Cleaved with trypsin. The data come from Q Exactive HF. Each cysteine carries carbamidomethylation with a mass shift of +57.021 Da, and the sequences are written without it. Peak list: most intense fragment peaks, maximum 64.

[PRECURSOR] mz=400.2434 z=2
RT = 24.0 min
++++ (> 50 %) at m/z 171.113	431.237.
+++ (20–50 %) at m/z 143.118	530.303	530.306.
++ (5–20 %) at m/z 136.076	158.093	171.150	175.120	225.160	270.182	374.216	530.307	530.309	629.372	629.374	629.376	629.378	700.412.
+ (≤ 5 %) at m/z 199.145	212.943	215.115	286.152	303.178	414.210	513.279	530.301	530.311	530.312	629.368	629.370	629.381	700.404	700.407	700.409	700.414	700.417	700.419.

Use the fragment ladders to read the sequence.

The neutral mass of the precursor (m/z 400.2434, 2+) is 798.472 Da.

y fragments, read from the C-terminus, starting with one water and one proton (19.018):
y1 175.120: +156.102 = R
y(n) 303.178: +128.058 = possibly Q, or A + G
y(n) 374.216: +71.038 = A
y(n) 431.237: +57.021 = G
y(n) 530.306: +99.069 = V
y(n) 629.372: +99.066 = V
y(n) 700.409: +71.037 = A
Subtracting the last y ion from MH+: 99.07 = V

With a proton (1.007) as the starting point, the b ladder from the N-terminus reads:
b2 171.113: +170.106 = possibly A + V, or G + L/I
b3 270.182: +99.069 = V

So far the sequence reads VAVVGA<128.058>R, with masses in place of the unread parts.

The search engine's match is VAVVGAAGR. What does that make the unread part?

Gap 128.058 -> AG (128.059)
Peptide mass: 798.471 Da (calculated).

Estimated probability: 0.99
Assignments: 143.118 is a2; 158.093 is y1-NH3; 171.113 is b2; 171.150 is int. VV-CO; 175.120 is y1; 199.145 is int. VV; 215.115 is y2-NH3; 270.182 is b3; 286.152 is y3-NH3; 303.178 is y3; 374.216 is y4; 414.210 is y5-NH3; 431.237 is y5; 513.279 is y6-NH3; 530.306 is y6; 629.372 is y7; 700.409 is y8